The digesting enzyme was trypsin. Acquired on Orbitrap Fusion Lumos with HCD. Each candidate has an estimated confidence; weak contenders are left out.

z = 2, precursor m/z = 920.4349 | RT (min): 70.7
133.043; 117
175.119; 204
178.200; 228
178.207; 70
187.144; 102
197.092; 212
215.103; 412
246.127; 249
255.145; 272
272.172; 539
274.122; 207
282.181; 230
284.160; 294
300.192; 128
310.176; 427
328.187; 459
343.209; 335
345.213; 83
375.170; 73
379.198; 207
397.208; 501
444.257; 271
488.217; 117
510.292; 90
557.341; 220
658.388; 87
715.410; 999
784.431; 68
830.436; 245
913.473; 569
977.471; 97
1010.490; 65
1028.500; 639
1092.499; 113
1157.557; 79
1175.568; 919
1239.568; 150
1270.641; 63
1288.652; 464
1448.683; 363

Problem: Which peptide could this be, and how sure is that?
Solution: (ac)-ATLC(cam)LFDM(ox)DGTLTAPR [0.99]

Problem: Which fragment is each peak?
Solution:
| m/z | ion |
|---|---|
| 133.04 | Imm-C(cam) |
| 175.12 | y1 |
| 197.09 | b2-H2O |
| 215.10 | b2 |
| 246.13 | int(LC(cam)-CO) |
| 255.15 | y2-NH3 |
| 272.17 | y2 |
| 274.12 | int(LC(cam)) |
| 300.19 | a3 |
| 310.18 | b3-H2O |
| 328.19 | b3 |
| 343.21 | y3 |
| 375.17 | int(TLC(cam)) |
| 444.26 | y4 |
| 488.22 | b4 |
| 557.34 | y5 |
| 658.39 | y6 |
| 715.41 | y7 |
| 830.44 | y8 |
| 913.47 | y9-CH4SO |
| 977.47 | y9 |
| 1028.50 | y10-CH4SO |
| 1092.50 | y10 |
| 1175.57 | y11-CH4SO |
| 1239.57 | y11 |
| 1288.65 | y12-CH4SO |
| 1448.68 | y13-CH4SO |

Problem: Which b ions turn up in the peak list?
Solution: b2, b3 and b4.

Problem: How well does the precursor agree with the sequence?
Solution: The deviation from the calculated m/z of 920.4344 is +0.5 ppm.